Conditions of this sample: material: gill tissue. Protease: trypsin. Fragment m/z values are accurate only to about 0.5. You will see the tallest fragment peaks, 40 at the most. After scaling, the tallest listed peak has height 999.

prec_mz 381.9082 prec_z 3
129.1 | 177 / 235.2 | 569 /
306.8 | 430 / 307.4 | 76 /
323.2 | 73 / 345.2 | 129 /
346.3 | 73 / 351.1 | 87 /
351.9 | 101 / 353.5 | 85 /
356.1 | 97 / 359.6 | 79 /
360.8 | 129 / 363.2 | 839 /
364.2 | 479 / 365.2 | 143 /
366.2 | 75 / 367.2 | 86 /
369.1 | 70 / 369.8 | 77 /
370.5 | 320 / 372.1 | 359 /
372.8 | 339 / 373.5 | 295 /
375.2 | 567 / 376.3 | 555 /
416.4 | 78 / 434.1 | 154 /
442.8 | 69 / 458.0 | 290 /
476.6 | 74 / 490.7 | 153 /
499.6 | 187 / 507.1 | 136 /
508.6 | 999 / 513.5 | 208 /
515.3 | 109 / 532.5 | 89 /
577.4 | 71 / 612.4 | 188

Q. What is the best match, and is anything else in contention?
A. KTSSKPVGIVK, probability 99%

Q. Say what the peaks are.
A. 508.6 y10^2+ | 306.8 y6^2+ | 370.5 y7^2+ | 458.0 y9^2+ | 612.4 y6 | 499.6 b10^2+ or y10-H2O^2+ | 129.1 y1-H2O | 515.3 y5 | 532.5 b5 | 416.4 y4

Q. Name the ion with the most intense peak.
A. m/z 508.6 = y10^2+; the last 10 residues (TSSKPVGIVK), charge 2+.

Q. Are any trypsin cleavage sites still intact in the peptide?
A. After K1; 1 in total.

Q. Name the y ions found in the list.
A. y4, y5, y6, y7, y9 and y10.